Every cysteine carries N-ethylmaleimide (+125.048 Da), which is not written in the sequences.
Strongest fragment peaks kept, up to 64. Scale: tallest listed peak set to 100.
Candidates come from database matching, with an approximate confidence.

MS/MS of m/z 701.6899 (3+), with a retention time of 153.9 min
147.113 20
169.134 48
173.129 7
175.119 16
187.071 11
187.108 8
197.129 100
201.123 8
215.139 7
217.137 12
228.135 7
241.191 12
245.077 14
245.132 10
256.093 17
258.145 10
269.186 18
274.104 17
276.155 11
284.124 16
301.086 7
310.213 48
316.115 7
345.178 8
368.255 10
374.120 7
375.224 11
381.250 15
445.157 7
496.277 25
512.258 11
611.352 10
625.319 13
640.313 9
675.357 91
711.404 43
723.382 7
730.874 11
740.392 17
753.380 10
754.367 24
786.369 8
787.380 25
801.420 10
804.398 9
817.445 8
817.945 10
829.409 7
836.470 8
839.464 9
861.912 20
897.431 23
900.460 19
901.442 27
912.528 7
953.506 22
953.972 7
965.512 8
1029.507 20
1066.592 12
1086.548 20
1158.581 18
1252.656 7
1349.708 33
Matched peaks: 147.113 -> y1; 169.134 -> a2; 187.071 -> internal AD; 197.129 -> b2; 228.135 -> internal LN; 245.077 -> internal DE; 258.145 -> y2-H2O; 276.155 -> y2; 284.124 -> internal EPG; 310.213 -> b3; 316.115 -> internal ADE; 374.120 -> internal DEE; 375.224 -> y3; 381.250 -> b4; 445.157 -> internal ADEE; 496.277 -> b5; 611.352 -> y5; 625.319 -> b6; 675.357 -> y12(2+); 730.874 -> y13-H2O(2+); 740.392 -> y6; 754.367 -> b7; 804.398 -> y14(2+); 839.464 -> y7; 861.912 -> y15(2+); 897.431 -> y16(2+); 953.506 -> y8; 953.972 -> y17(2+); 1066.592 -> y9; 1252.656 -> y11; 1349.708 -> y12
Top candidate: (+26)-LGLADEEPGELNVEHVVEK [probable, 90%]
Modifications: an acetaldehyde adduct on the N-terminus | Error: -2.5 ppm | Cleavages seen: 15 of 18 | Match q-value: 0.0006 | Source protein: Girdin, isoform A (Girdin, Q9VZT7) | Protein positions: 729-747 | Observed mass: 2102.048 Da | Stretches of unproven order: L1-G2, G9-E10, H15-V16

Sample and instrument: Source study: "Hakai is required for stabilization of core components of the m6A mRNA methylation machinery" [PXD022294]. The biological material was derived from Drosophila melanogaster. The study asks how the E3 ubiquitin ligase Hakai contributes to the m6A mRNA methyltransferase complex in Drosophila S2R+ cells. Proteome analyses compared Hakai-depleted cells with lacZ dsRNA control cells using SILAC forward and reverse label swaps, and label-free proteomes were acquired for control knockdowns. The digesting enzyme was trypsin. Instrument: Q Exactive Plus (fragmentation by HCD).